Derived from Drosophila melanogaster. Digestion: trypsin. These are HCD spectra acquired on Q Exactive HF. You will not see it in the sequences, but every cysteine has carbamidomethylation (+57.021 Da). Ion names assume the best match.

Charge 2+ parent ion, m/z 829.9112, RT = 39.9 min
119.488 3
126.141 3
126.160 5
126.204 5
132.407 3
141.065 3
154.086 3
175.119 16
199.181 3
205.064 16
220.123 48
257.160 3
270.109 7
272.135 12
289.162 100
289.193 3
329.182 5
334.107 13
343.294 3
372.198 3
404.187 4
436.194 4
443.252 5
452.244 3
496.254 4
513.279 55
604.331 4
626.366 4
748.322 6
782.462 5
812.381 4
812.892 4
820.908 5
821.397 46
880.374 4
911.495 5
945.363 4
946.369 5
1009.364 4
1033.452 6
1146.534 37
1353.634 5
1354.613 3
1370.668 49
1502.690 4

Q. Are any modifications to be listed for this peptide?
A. No reportable modification.

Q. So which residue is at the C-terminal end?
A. R, arginine.

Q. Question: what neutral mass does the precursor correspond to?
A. Computed: 1657.808 Da. Method: (m/z − 1.00728) × 2.

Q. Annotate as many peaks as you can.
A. y1 at 175.119, y2 at 289.162, y3 at 404.187, y6 at 748.322, y9 at 1033.452, y10 at 1146.534, y13 at 1502.690, b4 at 513.279, b5 at 626.366, b7 at 782.462, b8 at 911.495, b12 at 1370.668, y2-NH3 at 272.135, b4-NH3 at 496.254, b12-NH3 at 1353.634, prec-H2O++ at 820.908, prec-NH3++ at 821.397

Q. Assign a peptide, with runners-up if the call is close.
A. {"RLQDIGVENTEDNR": "confident"}

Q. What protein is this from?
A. Fructose-bisphosphate aldolase (Ald1, P07764), residues 43 to 56 (shared; other genes: 3).

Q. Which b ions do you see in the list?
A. b4, b5, b7, b8 and b12.

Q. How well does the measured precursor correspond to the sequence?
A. m/z calculated: 829.9083. Resulting error: +3.5 ppm.